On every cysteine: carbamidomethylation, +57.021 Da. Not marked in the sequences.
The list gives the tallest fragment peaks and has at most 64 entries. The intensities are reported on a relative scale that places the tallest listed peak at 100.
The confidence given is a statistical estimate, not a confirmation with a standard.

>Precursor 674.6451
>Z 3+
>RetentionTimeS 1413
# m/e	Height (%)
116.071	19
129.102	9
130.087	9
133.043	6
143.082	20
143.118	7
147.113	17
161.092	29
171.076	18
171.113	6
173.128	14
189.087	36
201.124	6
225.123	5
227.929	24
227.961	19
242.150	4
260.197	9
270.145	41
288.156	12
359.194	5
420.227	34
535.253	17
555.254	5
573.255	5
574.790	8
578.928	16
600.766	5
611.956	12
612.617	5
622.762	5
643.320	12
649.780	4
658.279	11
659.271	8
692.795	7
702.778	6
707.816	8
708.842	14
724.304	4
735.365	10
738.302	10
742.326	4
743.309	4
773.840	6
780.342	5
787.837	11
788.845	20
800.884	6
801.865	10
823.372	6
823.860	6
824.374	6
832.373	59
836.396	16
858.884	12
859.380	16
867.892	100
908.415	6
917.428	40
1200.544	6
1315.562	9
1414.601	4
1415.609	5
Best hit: STVASCMHRQETVDCLK (secure, 99%)
Modifications: only the fixed ones
Chemical formula: C80H136N26O29S3
Theoretical neutral mass: 2020.9129 Da
Explained intensity: 68%
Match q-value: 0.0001
Observed mass: 2020.913 Da
Annotated peaks: y1-H2O at 129.102, y1-NH3 at 130.087, imm C(cam) at 133.043, internal VA-CO at 143.118, y1 at 147.113, a2 at 161.092, b2-H2O at 171.076, internal VA at 171.113, internal TV-CO at 173.128, b2 at 189.087, internal TV at 201.124, y2 at 260.197, b3-H2O at 270.145, b3 at 288.156, b4 at 359.194, y3 at 420.227, y4 at 535.253, y9++ at 574.790, y14+++ at 578.928, y15+++ at 611.956, y10++ at 643.320, y11++ at 708.842, y6 at 735.365, y12-NH3++ at 780.342, y13-H2O++ at 823.372, y13-NH3++ at 823.860, y13++ at 832.373, y14-H2O++ at 858.884, y14-NH3++ at 859.380, y14++ at 867.892, y15-H2O++ at 908.415, y15++ at 917.428

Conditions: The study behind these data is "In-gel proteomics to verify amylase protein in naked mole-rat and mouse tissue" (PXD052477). Organisms in this study: Mus musculus and Heterocephalus glaber. The study asks how naked mole-rat hearts handle glycogen under anoxia and whether amylase protein is present in naked mole-rat and mouse organs. Heart, liver and brain homogenates from both species were separated by SDS-PAGE, and bands in the expected amylase size ranges were excised and analysed by proteomics to verify amylase. Sample details: extract: in-gel tryptic digest. Peptides were generated by digestion with trypsin. The mass spectrometer used was Orbitrap Exploris 480, with HCD as the fragmentation method.